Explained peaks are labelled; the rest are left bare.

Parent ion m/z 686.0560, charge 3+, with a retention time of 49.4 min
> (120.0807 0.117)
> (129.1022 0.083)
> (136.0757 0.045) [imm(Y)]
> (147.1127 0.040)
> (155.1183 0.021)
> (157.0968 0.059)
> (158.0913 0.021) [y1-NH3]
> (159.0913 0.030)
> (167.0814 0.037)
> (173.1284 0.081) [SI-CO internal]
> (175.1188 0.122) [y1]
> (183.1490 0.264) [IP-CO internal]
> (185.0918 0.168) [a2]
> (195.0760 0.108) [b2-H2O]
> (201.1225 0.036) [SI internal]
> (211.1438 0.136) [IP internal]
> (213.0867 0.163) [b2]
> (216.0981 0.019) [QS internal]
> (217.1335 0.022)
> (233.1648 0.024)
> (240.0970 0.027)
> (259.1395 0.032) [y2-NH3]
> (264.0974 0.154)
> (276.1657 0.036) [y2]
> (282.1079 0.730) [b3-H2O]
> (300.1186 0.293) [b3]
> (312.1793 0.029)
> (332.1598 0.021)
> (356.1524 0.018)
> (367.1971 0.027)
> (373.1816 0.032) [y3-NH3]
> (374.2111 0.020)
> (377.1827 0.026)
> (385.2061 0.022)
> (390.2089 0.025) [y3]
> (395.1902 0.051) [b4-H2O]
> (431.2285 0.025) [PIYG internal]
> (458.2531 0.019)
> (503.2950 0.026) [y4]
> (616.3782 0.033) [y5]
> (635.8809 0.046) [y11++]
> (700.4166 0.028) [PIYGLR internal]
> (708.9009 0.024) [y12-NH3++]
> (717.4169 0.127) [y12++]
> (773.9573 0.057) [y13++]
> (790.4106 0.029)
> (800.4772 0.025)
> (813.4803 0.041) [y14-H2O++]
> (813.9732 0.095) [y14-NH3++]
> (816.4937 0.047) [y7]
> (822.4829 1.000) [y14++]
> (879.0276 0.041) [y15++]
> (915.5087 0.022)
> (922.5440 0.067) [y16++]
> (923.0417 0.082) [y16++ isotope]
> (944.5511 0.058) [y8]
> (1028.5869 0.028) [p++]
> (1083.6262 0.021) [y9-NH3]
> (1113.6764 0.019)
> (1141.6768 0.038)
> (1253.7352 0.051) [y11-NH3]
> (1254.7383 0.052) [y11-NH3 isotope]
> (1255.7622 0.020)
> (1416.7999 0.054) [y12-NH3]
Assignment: DPSIPIYGLRQSILLNTR
Certainty: secure
Mods: none; Chemical formula: C92H154N26O27; Cleavages seen: 13 of 17; Precursor neutral mass: 2055.146 Da

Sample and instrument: The sample: run type: standard. For these spectra the fragmentation method was HCD. Material: synthetic peptides.